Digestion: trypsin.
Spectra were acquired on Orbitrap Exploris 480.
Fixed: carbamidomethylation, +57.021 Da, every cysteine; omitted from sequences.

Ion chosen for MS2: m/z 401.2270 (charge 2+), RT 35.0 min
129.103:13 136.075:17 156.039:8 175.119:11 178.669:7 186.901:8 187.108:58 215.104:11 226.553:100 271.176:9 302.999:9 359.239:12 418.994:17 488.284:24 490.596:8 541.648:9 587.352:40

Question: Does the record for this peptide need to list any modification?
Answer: None.

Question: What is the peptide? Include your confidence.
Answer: DVVEAIR - confident, 99%

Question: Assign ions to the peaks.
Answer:
| m/z | ion |
|---|---|
| 175.119 | y1 |
| 359.239 | y3 |
| 488.284 | y4 |
| 587.352 | y5 |
| 215.104 | b2 |
| 271.176 | y2-NH3 |
| 187.108 | a2 |

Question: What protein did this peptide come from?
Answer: Acyl carrier protein (acpP, H9UBW2), residues 67 to 73.

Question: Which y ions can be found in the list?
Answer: y1, y3, y4 and y5.

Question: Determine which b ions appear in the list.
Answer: b2.

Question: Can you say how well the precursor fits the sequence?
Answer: The mass error is +0.3 ppm, as the calculated m/z is 401.2269.